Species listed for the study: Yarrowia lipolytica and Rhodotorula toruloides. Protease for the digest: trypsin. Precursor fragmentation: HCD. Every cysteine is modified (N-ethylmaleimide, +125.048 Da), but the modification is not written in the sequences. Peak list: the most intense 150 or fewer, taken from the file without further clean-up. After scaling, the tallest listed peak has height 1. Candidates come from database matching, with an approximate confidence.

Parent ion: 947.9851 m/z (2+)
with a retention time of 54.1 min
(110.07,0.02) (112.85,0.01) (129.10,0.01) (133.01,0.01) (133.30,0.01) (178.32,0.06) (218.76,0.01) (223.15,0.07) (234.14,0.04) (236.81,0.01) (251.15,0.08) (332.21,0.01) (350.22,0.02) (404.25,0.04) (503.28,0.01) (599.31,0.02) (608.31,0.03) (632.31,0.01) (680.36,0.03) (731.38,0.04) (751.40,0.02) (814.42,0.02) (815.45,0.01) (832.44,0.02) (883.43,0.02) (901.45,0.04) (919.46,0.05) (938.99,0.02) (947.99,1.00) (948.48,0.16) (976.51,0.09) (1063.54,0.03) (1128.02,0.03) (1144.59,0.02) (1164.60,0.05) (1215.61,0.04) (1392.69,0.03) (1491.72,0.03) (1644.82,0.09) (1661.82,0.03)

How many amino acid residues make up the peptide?
Number of residues: 17.

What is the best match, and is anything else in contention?
- HIVH(ox)EVTSPQAFEGLSK	good

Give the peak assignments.
m/z 110.07: immonium H
m/z 129.10: y1-H2O
m/z 223.15: a2
m/z 234.14: y2
m/z 251.15: b2
m/z 332.21: b3-H2O
m/z 350.22: b3
m/z 404.25: y4
m/z 503.28: b4
m/z 599.31: b11-H2O^2
m/z 608.31: b11^2
m/z 632.31: b5
m/z 680.36: y6
m/z 731.38: b6
m/z 751.40: y7
m/z 814.42: b7-H2O
m/z 832.44: b7
m/z 901.45: b8-H2O
m/z 919.46: b8
m/z 938.99: precursor-H2O^2
m/z 947.99: precursor^2
m/z 948.48: precursor^2 iso1
m/z 976.51: y9
m/z 1063.54: y10
m/z 1144.59: b10
m/z 1164.60: y11
m/z 1215.61: b11
m/z 1392.69: y13
m/z 1491.72: b13
m/z 1644.82: y15
m/z 1661.82: b15

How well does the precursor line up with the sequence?
Since the calculated m/z is 947.9865, the error works out to -1.5 ppm.

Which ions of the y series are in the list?
y2, y4, y6, y7, y9, y10, y11, y13 and y15.

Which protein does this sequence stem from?
3-isopropylmalate dehydratase (Rt10032_c09g3925, A0A511KHR3, Rhodotorula toruloides), residues 32 to 48 (not unique: other genes encoding it, 2).